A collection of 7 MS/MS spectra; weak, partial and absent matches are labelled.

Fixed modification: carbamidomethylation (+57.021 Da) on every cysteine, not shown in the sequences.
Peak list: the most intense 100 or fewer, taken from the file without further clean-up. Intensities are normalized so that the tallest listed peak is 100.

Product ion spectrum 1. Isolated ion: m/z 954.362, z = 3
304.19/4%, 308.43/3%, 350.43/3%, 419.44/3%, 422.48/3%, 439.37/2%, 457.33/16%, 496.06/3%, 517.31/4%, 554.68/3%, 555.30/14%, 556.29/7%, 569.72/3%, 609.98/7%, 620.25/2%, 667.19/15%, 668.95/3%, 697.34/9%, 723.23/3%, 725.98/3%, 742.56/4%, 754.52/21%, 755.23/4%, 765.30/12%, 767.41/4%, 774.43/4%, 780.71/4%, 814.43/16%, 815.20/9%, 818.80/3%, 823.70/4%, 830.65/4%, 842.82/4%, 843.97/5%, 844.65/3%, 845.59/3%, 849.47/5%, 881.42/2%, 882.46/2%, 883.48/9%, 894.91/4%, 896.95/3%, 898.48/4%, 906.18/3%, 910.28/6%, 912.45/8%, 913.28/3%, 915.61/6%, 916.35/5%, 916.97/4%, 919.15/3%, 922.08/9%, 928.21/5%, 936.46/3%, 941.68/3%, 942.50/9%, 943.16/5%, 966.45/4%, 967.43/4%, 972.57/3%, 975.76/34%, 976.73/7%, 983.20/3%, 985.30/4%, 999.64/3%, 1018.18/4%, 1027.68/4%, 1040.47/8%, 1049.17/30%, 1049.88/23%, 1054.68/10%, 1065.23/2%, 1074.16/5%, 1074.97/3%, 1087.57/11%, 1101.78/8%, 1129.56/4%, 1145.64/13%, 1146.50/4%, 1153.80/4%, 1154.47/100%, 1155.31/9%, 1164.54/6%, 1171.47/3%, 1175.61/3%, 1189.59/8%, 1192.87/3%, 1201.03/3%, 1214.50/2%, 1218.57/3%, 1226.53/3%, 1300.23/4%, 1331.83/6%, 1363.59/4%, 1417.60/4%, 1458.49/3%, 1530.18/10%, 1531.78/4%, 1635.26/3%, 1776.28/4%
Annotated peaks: 304.19 (y2) | 419.44 (y3) | 697.34 (y5) | 754.52 (y6) | 883.48 (y7) | 1087.57 (y9) | 975.76 (y16²⁺) | 1049.17 (y17²⁺) | 1154.47 (y19²⁺) | 1189.59 (y20²⁺) | 555.30 (b5) | 765.30 (b7) | 912.45 (b8) | 1417.60 (b12) | 1054.68 (b18²⁺) | 1164.54 (b20²⁺) | 517.31 (y4-NH3) | 457.33 (b5-H3PO4) | 774.43 (b14-H3PO4²⁺) | 814.43 (b8-H3PO4 or b14-H2O²⁺) | 922.08 (p-H3PO4³⁺) | 913.28 (b8 isotope)
Proposed peptide: SDS[Phospho]NAPLFNM[Oxidation]EDIDEGFEGYDDER (65%); else S[Phospho]DSNAPLFNM[Oxidation]EDIDEGFEGYDDER (35%)
Neutral mass: 2860.064 Da

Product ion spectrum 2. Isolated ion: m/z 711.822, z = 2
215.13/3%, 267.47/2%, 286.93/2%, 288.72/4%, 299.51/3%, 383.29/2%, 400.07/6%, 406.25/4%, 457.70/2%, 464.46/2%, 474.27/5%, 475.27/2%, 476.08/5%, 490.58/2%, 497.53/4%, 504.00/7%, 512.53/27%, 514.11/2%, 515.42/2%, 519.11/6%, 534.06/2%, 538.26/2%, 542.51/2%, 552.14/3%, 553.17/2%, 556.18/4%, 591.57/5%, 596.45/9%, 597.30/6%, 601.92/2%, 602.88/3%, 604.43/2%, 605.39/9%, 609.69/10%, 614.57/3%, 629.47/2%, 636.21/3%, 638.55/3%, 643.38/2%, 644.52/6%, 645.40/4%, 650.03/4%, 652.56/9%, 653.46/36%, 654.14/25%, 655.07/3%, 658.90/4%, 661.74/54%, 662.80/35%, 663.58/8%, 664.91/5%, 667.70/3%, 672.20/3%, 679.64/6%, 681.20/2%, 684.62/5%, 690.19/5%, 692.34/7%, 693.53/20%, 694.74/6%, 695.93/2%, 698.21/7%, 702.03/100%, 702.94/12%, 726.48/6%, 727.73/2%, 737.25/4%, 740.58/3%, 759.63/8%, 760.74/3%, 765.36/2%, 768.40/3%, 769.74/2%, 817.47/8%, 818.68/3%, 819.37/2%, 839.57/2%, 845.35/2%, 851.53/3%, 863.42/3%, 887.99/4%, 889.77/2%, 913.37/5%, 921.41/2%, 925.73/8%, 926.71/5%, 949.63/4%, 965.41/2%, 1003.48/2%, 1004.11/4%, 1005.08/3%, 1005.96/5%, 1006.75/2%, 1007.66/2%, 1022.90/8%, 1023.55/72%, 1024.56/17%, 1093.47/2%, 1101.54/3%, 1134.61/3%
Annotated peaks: 759.63 (y7) | 1023.55 (y9) | 512.53 (y9²⁺) | 661.74 (y12²⁺) | 497.53 (b5) | 949.63 (b9) | 644.52 (y6-H2O) | 925.73 (y9-H3PO4) | 652.56 (y12-H2O²⁺) | 383.29 (b4-NH3) | 851.53 (b9-H3PO4) | 760.74 (y7 isotope) | 1024.56 (y9 isotope)
Proposed peptide: TLGQPS[Phospho]PTSGQNR (75%); else TLGQPSPTS[Phospho]GQNR (15%); else TLGQPSPT[Phospho]SGQNR (5%)
Neutral mass: 1421.629 Da

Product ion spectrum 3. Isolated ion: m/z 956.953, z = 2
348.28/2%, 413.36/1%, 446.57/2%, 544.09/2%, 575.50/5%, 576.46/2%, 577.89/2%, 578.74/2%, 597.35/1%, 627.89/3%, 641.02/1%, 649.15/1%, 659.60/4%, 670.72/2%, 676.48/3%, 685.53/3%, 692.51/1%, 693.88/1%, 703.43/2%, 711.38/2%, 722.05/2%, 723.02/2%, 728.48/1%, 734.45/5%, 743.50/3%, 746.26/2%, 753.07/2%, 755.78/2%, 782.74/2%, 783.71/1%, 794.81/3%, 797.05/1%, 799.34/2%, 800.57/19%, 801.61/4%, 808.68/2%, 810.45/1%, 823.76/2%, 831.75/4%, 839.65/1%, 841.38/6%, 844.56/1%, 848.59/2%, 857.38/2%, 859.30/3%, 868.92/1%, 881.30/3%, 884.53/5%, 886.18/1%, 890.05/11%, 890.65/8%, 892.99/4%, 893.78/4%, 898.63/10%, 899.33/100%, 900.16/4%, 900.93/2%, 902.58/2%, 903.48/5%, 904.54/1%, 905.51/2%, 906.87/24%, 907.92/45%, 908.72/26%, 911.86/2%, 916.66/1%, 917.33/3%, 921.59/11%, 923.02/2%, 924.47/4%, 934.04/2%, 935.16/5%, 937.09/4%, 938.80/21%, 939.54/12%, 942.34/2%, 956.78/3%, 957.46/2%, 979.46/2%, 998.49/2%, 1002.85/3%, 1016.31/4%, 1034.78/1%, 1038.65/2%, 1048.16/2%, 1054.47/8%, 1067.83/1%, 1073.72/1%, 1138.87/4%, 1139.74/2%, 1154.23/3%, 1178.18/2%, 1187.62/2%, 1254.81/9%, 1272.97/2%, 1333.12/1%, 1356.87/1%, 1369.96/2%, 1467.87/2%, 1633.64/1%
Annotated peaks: 446.57 (y4) | 575.50 (y5) | 800.57 (y7) | 1054.47 (y9) | 1254.81 (y11) | 627.89 (y11²⁺) | 676.48 (y12-H2O²⁺) | 907.92 (p-H3PO4²⁺) | 801.61 (y7 isotope)
Proposed peptide: LSLDDDTVSS[Phospho]PKEALSR (85%); else LSLDDDTVS[Phospho]SPKEALSR (10%)
PTMs: phosphorylation on S10 | Neutral mass: 1911.891 Da | Stretches of unproven order: L1-D6, T7-V8, S9-S10, P11-K12, A14-R17

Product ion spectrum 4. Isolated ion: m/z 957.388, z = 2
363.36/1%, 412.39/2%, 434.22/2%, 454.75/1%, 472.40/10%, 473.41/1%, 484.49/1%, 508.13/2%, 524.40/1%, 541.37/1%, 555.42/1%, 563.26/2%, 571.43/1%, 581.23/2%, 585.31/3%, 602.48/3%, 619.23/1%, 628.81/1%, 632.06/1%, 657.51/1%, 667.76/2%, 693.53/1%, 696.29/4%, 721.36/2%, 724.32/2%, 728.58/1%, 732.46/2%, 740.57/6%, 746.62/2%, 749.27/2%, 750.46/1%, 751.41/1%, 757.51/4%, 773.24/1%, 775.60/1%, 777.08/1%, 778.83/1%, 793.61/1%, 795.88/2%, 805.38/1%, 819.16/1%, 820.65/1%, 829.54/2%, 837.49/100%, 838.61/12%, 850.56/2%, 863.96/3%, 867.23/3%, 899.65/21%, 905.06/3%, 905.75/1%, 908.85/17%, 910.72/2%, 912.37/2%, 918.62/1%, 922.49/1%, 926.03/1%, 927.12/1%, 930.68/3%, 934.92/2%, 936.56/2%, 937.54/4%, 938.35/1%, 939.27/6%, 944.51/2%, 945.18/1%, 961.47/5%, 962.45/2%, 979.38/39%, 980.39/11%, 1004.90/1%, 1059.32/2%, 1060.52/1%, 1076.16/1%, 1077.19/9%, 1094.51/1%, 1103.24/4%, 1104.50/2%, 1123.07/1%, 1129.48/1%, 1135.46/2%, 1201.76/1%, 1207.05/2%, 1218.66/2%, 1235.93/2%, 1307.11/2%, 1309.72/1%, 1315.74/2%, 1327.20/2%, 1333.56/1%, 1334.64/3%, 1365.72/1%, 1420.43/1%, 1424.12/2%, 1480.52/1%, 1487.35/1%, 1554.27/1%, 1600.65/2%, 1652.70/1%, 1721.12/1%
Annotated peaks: 472.40 (y4) | 740.57 (y6) | 837.49 (y7) | 581.23 (b5) | 696.29 (b6) | 1077.19 (b9) | 1315.74 (y11-H2O) | 905.06 (y15-H2O²⁺) | 961.47 (b8-NH3) | 979.38 (b9-H3PO4) | 908.85 (p-H3PO4²⁺) | 473.41 (y4 isotope) | 962.45 (b8-NH3 isotope) | 980.39 (b9-H3PO4 isotope)
Proposed peptide: SQFAFDDS[Phospho]VPST[Phospho]PLSR (75%); else SQFAFDDS[Phospho]VPS[Phospho]TPLSR (20%)
Neutral mass: 1912.761 Da

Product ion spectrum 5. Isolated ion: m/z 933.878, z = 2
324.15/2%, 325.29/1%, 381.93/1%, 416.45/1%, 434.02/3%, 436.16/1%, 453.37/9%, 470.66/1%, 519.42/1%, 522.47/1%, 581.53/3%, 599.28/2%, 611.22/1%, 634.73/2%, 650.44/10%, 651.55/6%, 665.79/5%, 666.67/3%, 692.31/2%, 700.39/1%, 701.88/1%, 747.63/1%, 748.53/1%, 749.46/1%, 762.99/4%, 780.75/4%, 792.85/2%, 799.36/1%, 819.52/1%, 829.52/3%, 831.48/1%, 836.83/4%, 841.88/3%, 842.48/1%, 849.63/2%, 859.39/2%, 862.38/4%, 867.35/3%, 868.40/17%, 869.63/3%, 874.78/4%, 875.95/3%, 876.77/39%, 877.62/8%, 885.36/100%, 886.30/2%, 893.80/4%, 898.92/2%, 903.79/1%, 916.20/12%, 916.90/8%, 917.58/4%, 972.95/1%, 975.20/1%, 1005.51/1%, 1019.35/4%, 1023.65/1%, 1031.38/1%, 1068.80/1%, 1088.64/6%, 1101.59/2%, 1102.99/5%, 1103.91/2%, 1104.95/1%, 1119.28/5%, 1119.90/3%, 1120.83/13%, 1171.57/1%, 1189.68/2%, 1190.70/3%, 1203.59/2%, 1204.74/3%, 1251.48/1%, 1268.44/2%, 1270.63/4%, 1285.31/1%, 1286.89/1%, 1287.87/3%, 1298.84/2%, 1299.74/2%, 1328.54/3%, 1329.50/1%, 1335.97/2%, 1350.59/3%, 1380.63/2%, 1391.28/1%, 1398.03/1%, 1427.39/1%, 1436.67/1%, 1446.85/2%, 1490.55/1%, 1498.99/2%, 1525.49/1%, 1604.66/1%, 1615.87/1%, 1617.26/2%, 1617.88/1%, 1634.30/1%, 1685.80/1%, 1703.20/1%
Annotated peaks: 893.80 (y9) | 1119.90 (y11) | 453.37 (b4) | 1088.64 (b9) | 650.44 (b6-H3PO4) | 747.63 (b7-H3PO4) | 876.77 (b8-H3PO4) | 885.36 (p-H3PO4²⁺) | 877.62 (b8-H3PO4 isotope)
Proposed peptide: [Acetyl]-GSHEQS[Phospho]PENNGSSTVSK (95%)
PTMs: acetylation on the N-terminus and phosphorylation on S6 | Neutral mass: 1865.741 Da | Stretches of unproven order: G1-E4, Q5-S6, P7-E8, N10-K17

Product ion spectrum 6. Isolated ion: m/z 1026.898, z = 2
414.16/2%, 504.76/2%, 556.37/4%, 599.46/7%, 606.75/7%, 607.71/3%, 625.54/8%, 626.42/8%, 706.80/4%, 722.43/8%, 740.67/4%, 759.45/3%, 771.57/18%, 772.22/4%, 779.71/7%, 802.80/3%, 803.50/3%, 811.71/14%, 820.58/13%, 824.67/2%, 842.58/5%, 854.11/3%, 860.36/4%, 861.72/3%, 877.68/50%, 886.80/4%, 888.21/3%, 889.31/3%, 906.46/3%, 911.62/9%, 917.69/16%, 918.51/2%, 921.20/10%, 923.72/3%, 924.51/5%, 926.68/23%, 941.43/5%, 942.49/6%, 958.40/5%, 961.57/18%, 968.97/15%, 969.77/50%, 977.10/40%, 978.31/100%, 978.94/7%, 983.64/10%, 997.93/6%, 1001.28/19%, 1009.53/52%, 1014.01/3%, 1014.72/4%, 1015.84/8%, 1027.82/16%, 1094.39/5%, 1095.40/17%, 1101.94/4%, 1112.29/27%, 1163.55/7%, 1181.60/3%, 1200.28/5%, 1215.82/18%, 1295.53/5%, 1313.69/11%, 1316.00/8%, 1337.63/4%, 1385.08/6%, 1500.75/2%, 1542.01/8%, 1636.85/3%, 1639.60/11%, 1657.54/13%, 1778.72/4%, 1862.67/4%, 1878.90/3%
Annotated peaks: 958.40 (y8) | 1112.29 (y10) | 1313.69 (y12) | 1639.60 (y15) | 820.58 (y15²⁺) | 926.68 (y17²⁺) | 969.77 (y18²⁺) | 414.16 (b4) | 854.11 (b8) | 941.43 (b9) | 1095.40 (b11) | 759.45 (y7-H3PO4) | 860.36 (y8-H3PO4) | 1094.39 (y10-H2O) | 1295.53 (y12-H2O) | 921.20 (y18-H3PO4²⁺) | 722.43 (b7-H2O) | 771.57 (y15-H3PO4²⁺ or y14²⁺) | 877.68 (y16²⁺ or y17-H3PO4²⁺) | 978.31 (p-H3PO4²⁺)
Proposed peptide: NSPDPNDNSPGTGS[Phospho]ENTNR (60%); else NSPDPNDNSPGTGSENT[Phospho]NR (20%); else NSPDPNDNSPGT[Phospho]GSENTNR (15%)
Neutral mass: 2051.781 Da

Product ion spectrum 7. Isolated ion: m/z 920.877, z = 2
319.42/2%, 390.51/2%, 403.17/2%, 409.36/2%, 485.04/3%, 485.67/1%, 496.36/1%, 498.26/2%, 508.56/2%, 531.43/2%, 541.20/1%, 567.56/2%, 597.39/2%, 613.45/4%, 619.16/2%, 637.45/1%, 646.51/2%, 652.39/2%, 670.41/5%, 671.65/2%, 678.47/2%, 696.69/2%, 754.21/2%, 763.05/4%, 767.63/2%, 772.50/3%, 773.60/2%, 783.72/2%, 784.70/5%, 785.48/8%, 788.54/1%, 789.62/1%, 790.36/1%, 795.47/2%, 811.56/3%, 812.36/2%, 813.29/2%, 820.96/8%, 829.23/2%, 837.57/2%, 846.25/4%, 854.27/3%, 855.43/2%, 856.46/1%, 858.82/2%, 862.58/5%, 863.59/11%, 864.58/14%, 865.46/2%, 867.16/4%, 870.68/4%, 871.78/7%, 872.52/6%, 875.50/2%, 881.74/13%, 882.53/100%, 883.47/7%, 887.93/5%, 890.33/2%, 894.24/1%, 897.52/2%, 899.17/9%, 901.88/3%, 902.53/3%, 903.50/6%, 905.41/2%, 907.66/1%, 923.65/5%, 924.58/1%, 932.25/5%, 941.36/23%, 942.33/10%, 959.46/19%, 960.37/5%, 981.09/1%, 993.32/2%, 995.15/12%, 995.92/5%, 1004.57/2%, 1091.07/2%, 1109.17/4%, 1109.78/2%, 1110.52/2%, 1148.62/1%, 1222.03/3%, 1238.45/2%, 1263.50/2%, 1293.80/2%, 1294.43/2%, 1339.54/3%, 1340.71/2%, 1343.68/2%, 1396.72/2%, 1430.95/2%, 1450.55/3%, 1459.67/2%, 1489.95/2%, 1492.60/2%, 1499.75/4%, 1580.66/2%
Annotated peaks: 498.26 (y4) | 613.45 (y5) | 670.41 (y6) | 785.48 (y7) | 882.53 (y8) | 1109.78 (y10) | 1339.54 (y12) | 820.96 (y15²⁺) | 870.68 (y16²⁺) | 959.46 (b9) | 864.58 (y8-H2O) | 897.52 (y9-H3PO4) | 941.36 (b9-H2O) | 1499.75 (b15-H3PO4) | 1580.66 (b15-NH3) | 883.47 (y8 isotope) | 942.33 (b9-H2O isotope) | 960.37 (b9 isotope) | 1340.71 (y12 isotope)
Proposed peptide: TVDGETENLPN[Deamidated]GDSS[Phospho]PK (80%); else TVDGETENLPN[Deamidated]GDS[Phospho]SPK (15%)
Neutral mass: 1839.739 Da

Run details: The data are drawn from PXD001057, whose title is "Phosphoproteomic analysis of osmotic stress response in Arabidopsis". Species: Arabidopsis thaliana. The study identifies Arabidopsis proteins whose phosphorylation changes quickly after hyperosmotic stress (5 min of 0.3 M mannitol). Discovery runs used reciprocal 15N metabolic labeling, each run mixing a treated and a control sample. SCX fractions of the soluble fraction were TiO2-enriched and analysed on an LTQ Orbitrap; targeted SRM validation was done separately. Run on LTQ Orbitrap. MS2 resolution: low (0.5 m/z tolerance).